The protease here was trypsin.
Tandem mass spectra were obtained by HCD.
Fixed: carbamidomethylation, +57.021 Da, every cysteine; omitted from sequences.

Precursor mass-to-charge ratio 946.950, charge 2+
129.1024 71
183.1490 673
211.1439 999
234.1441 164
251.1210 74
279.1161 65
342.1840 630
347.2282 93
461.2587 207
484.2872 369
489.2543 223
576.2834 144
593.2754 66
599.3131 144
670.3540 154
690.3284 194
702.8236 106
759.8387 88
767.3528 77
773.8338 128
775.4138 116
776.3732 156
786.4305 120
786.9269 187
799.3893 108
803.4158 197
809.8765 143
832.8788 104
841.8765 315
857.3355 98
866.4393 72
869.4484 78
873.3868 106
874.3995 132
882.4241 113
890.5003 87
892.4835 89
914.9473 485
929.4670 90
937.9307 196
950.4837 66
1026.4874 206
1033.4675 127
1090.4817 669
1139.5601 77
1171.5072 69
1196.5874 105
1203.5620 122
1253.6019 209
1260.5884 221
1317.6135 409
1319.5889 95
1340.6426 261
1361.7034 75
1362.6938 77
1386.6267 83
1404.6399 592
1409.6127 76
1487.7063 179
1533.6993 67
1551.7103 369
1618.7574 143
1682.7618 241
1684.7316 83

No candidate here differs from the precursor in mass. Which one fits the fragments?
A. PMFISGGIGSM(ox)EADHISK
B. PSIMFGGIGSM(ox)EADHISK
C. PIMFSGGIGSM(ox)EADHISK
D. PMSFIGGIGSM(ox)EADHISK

Option C: PIMFSGGIGSM(ox)EADHISK. How many b and y ions match? 19 for A, 16 for B, 24 for C and 16 for D.

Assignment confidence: confident, 99%
Peak identities:
ion	m/z
y1-H2O	129.1024
a2	183.1490
b2	211.1439
y2	234.1441
internal MF-CO	251.1210
internal MF	279.1161
b3	342.1840
y3	347.2282
a4	461.2587
y4	484.2872
b4	489.2543
b5	576.2834
y11-H2O²⁺	593.2754
y5	599.3131
y6	670.3540
b7	690.3284
y14²⁺	702.8236
y15-H2O²⁺	767.3528
b15²⁺	773.8338
a8	775.4138
y7	799.3893
b8	803.4158
y16-CH4SO²⁺	809.8765
y16-H2O²⁺	832.8788
y16²⁺	841.8765
p-CH4SO²⁺	914.9473
p-H2O²⁺	937.9307
y10-CH4SO	1026.4874
y9	1033.4675
y10	1090.4817
y11-CH4SO	1139.5601
y12-CH4SO	1196.5874
y11	1203.5620
y12	1260.5884
y13	1317.6135
y14-CH4SO	1340.6426
y14-H2O	1386.6267
y14	1404.6399
b14	1409.6127
y15-CH4SO	1487.7063
y15-H2O	1533.6993
y15	1551.7103
y16-CH4SO	1618.7574
y16	1682.7618